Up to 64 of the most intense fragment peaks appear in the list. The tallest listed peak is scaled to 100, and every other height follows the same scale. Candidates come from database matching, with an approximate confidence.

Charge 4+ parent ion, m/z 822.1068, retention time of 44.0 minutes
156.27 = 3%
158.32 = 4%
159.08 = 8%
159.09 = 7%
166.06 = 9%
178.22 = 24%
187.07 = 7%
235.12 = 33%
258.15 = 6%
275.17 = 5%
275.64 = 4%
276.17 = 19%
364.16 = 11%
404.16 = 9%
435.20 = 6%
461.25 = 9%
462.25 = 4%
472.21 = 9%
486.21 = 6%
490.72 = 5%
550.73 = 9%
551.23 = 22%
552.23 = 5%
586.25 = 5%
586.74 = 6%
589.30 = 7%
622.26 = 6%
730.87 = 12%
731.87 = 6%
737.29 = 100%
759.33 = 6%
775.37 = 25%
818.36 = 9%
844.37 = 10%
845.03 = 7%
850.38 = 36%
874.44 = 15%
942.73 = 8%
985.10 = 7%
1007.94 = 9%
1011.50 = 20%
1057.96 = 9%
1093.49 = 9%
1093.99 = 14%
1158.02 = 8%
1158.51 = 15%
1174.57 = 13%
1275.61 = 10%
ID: GEFKC[Carbamidomethyl]DPHEATC[Carbamidomethyl]YDDGKTYHVGEQWQK
How sure: 0.99
Close rivals: none
PTMs: carbamidomethylation on C5 and carbamidomethylation on C12; Molecular formula: C142H201N39O48S2; Calculated mass: 3284.3928 Da; Precursor mass error: +1.6 ppm; Matched intensity: 76%; Backbone bonds with an ion: 15 of 26; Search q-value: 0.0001; Order not fixed by the main ion series: G1-E2, F3-C5, P7-H8, T11-D15, G16-K17, G22-E23, Q26-K27
Assigned peaks: 275.17 y2; 461.25 y3; 589.30 y4; 775.37 y6; 874.44 y7; 1011.50 y8; 1174.57 y9; 1275.61 y10; 730.87 y12²⁺; 1057.96 y17²⁺; 1093.49 y18²⁺; 1158.02 y19²⁺; 850.38 y21³⁺; 187.07 b2; 622.26 b5; 737.29 b6; 486.21 b8²⁺; 550.73 b9²⁺; 586.25 b10²⁺; 258.15 y2-NH3; 159.08 a2; 235.12 int(PH); 276.17 int(FK); 364.16 int(PHE); 404.16 int(KC[Carbamidomethyl]D); 435.20 int(PHEA); 551.23 int(FKC[Carbamidomethyl]D); 159.09 imm(W); 586.74 b10²⁺ 13C; 1093.99 y18²⁺ 13C

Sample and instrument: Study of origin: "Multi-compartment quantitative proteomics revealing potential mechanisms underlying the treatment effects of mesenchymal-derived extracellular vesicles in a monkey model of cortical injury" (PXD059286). The sample originates from Macaca mulatta. Sample conditions: material: depleted plasma; health: cortical injury of primary motor cortex; time: 14 days after injury (before second infusion). Digested with trypsin. The mass spectrometer used was Orbitrap Fusion Lumos, with HCD as the fragmentation method.